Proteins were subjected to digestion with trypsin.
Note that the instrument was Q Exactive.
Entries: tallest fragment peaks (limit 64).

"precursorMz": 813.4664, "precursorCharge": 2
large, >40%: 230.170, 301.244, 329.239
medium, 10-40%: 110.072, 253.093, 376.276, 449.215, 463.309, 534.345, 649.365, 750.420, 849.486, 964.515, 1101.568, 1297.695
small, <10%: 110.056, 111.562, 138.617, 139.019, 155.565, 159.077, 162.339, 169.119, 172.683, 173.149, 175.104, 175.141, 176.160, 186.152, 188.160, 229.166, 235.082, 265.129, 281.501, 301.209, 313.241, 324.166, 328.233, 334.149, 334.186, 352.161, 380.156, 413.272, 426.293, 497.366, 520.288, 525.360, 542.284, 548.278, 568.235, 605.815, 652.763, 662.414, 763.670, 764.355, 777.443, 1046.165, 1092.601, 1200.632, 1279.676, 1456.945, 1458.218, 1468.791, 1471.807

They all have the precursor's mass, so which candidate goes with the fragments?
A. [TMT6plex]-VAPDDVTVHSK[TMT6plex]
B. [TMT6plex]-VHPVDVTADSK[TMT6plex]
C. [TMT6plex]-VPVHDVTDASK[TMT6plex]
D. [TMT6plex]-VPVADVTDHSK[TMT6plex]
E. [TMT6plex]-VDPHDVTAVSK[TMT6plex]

Best fit: C
b and y ion matches: 4 for A, 10 for B, 16 for C, 8 for D and 4 for E.

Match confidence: 0.99
Fragment assignments: 376.276 is y1, 463.309 is y2, 534.345 is y3, 649.365 is y4, 750.420 is y5, 849.486 is y6, 964.515 is y7, 1101.568 is y8, 1200.632 is y9, 1297.695 is y10, 329.239 is b1, 426.293 is b2, 525.360 is b3, 662.414 is b4, 777.443 is b5, 1092.601 is b8, 542.284 is y8-H2O++, 1279.676 is y10-H2O, 301.244 is a1, 497.366 is a3, 159.077 is internal AS, 253.093 is internal HD, 334.186 is internal PVH, 352.161 is internal VHD, 449.215 is internal PVHD, 110.072 is imm H, 230.170 is intact tag